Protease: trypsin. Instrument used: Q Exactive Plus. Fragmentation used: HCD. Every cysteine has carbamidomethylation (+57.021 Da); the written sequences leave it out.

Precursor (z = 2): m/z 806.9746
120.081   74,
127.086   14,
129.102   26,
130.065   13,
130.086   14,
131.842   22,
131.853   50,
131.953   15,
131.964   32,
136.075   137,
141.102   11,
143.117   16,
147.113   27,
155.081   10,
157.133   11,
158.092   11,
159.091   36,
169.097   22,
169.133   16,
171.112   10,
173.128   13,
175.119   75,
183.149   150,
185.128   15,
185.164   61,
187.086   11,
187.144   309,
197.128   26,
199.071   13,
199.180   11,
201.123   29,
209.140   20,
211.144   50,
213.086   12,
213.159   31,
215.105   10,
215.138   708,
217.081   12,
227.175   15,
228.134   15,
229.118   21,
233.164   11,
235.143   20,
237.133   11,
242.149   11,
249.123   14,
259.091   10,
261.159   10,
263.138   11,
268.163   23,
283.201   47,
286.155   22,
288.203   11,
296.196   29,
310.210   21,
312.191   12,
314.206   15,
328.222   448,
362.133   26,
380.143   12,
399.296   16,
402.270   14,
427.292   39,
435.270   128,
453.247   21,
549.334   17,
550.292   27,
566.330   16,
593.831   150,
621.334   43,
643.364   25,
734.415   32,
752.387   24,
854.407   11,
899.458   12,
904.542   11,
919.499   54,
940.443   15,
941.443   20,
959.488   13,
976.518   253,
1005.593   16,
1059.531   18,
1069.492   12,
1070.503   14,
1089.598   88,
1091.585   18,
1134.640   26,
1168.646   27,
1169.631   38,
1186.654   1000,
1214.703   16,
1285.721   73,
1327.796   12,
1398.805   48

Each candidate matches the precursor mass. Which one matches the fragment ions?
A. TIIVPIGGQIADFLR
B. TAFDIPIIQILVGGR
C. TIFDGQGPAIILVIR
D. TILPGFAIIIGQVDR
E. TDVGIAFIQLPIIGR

Candidate A: TIIVPIGGQIADFLR. Matched b and y ions per candidate: 17 for A, 1 for B, 4 for C, 7 for D and 2 for E.

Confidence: very high
Ion assignments: 120.08 is immonium F, 143.12 is internal-IG-CO, 157.13 is internal-IA-CO, 158.09 is y1-NH3, 171.11 is internal-IG, 175.12 is y1, 183.15 is internal-PI-CO, 185.13 is internal-IA, 185.16 is internal-IV-CO, 187.14 is a2, 197.13 is b2-H2O, 199.18 is internal-II-CO, 211.14 is internal-PI, 213.16 is internal-IV, 215.14 is b2, 227.18 is internal-II, 228.13 is internal-IGG, 233.16 is internal-FL-CO, 242.15 is internal-QI, 261.16 is internal-FL, 268.16 is internal-PIG, 288.20 is y2, 310.21 is b3-H2O, 328.22 is b3, 399.30 is a4, 427.29 is b4, 435.27 is y3, 453.25 is internal-PIGGQ, 550.29 is y4, 566.33 is internal-PIGGQI, 593.83 is y11++, 621.33 is y5, 643.36 is y12++, 734.42 is y6, 919.50 is y8, 959.49 is y9-NH3, 976.52 is y9, 1089.60 is y10, 1168.65 is y11-H2O, 1169.63 is y11-NH3, 1186.65 is y11, 1285.72 is y12, 1398.81 is y13